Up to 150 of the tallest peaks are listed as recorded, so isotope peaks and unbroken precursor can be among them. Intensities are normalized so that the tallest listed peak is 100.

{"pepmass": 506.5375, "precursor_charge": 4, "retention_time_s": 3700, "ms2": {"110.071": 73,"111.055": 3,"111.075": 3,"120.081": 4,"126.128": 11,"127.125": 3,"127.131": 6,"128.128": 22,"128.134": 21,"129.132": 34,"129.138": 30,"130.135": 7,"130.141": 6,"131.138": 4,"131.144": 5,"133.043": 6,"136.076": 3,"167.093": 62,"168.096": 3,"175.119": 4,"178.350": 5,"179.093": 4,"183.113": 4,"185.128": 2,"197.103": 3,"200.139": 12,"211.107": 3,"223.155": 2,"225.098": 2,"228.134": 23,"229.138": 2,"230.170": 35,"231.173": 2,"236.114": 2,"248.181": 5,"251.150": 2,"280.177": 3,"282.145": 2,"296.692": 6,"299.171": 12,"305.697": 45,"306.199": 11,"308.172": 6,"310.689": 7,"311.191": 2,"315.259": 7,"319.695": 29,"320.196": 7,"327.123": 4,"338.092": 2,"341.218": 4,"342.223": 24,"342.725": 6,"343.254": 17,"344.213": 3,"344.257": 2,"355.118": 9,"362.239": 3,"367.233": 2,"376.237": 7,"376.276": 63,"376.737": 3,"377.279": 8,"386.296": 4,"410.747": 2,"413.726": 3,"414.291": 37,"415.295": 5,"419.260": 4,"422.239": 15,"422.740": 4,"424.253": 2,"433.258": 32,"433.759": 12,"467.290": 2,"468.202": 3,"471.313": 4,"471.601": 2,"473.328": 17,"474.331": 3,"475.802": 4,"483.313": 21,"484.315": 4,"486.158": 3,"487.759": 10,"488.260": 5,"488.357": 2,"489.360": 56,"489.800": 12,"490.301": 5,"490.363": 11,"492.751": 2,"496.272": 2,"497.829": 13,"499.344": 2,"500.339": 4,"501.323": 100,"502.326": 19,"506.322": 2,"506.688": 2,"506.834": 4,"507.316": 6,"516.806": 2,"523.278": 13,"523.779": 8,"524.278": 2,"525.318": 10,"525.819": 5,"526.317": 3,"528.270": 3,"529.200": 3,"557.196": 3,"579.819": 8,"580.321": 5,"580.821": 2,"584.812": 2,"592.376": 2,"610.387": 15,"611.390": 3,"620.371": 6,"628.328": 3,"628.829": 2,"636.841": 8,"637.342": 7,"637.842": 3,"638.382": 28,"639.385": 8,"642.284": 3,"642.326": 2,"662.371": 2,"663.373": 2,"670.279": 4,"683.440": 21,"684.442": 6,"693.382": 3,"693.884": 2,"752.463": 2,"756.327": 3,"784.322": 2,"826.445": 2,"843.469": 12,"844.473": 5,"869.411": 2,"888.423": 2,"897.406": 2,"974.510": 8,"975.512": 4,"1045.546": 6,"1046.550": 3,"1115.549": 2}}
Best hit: [TMT6plex]-LASHLNLAMC[Carbamidomethyl]H[Carbamidomethyl]LK[TMT6plex] 90%
Modified residues: a TMT 6/10/11-plex tag on the N-terminus, carbamidomethylation on C10, carbamidomethylation on H11 and a TMT 6/10/11-plex tag on K13; Mass error: -3.1 ppm; Share of listed intensity explained: 81%; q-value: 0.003; Observed mass: 2022.121 Da
Fragment matches:
376.276,y1 +K[TMT6plex]
489.360,y2 +L
683.440,y3 +H[Carbamidomethyl]
342.223,y3^2+
843.469,y4 +C[Carbamidomethyl]
422.239,y4^2+
974.510,y5 +M
487.759,y5^2+
1045.546,y6 +A
523.278,y6^2+
579.819,y7^2+ +L
636.841,y8^2+ +N
693.382,y9^2+ +L
343.254,b1 +[TMT6plex]-L
414.291,b2 +A
501.323,b3 +S
638.382,b4 +H
319.695,b4^2+
376.237,b5^2+ +L
433.258,b6^2+ +N
489.800,b7^2+ +L
525.318,b8^2+ +A
826.445,y4-NH3
413.726,y4-NH3^2+
628.328,y8-NH3^2+
483.313,b3-H2O
620.371,b4-H2O
310.689,b4-H2O^2+
367.233,b5-H2O^2+
424.253,b6-H2O^2+
516.806,b8-NH3^2+
315.259,a1
386.296,a2
473.328,a3
610.387,a4
185.128,internal LA
197.103,internal SH-CO
200.139,internal LN-CO
223.155,internal HL-CO
225.098,internal SH
228.134,internal LN
251.150,internal HL
280.177,internal H[Carbamidomethyl]L-CO
299.171,internal NLA
308.172,internal H[Carbamidomethyl]L
327.123,internal C[Carbamidomethyl]H[Carbamidomethyl]-CO
341.218,internal LNL
355.118,internal C[Carbamidomethyl]H[Carbamidomethyl]
468.202,internal C[Carbamidomethyl]H[Carbamidomethyl]L
486.158,internal MC[Carbamidomethyl]H[Carbamidomethyl]
557.196,internal AMC[Carbamidomethyl]H[Carbamidomethyl]
110.071,imm. H
133.043,imm. C(cam)
230.170,whole tag
126.128,tag reporter
127.125,tag reporter
127.131,tag reporter
128.128,tag reporter
128.134,tag reporter
129.132,tag reporter
129.138,tag reporter
130.135,tag reporter
130.141,tag reporter
131.138,tag reporter
131.144,tag reporter
111.075,imm. H isotope
229.138,internal LN isotope
231.173,whole tag isotope
311.191,b4-H2O^2+ isotope
320.196,b4^2+ isotope
342.725,y3^2+ isotope
344.257,b1 isotope
376.737,b5^2+ isotope
377.279,y1 isotope
415.295,b2 isotope
422.740,y4^2+ isotope
433.759,b6^2+ isotope
474.331,a3 isotope
484.315,b3-H2O isotope
488.260,y5^2+ isotope
490.301,b7^2+ isotope
490.363,y2 isotope
502.326,b3 isotope
523.779,y6^2+ isotope
524.278,y6^2+ 2nd isotope
525.819,b8^2+ isotope
526.317,b8^2+ 2nd isotope
580.321,y7^2+ isotope
580.821,y7^2+ 2nd isotope
611.390,a4 isotope
628.829,y8-NH3^2+ isotope
637.342,y8^2+ isotope
637.842,y8^2+ 2nd isotope
639.385,b4 isotope
684.442,y3 isotope
693.884,y9^2+ isotope
844.473,y4 isotope
975.512,y5 isotope
1046.550,y6 isotope

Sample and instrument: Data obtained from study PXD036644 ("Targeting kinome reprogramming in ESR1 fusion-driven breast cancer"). Organisms in this study: Homo sapiens and Mus musculus. Conditions of this sample: material: patient-derived xenograft tumor; clinical group: ER-positive breast cancer; fraction: 04. The digesting enzyme was trypsin. The instrument in this experiment was LTQ Orbitrap; ions were fragmented by HCD.